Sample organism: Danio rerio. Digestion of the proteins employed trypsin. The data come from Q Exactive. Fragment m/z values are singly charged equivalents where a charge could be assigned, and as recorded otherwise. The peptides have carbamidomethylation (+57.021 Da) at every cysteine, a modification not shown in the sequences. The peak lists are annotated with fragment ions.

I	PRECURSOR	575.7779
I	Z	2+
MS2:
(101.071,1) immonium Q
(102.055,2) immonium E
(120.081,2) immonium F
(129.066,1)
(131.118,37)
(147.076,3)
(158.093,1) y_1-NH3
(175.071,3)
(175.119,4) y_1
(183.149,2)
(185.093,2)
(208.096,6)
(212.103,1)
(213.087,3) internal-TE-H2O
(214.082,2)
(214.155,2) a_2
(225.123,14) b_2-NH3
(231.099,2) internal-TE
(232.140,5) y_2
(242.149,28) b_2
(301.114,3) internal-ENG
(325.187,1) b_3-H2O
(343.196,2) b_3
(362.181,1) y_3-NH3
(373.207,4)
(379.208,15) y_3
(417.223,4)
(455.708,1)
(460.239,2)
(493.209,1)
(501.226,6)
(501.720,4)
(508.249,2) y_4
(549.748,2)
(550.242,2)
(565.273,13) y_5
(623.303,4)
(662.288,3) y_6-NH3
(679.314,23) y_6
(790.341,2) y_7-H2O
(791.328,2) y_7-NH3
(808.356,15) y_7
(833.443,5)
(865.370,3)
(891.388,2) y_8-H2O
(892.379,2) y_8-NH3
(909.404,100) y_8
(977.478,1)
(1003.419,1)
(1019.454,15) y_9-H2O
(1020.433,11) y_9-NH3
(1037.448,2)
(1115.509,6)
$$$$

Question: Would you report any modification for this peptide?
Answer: No modification to report.

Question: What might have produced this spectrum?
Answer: LQTENGEFGR
Confidence: 0.99
Next best: -

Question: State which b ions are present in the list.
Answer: b2 and b3.

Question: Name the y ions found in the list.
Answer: y1, y2, y3, y4, y5, y6, y7 and y8.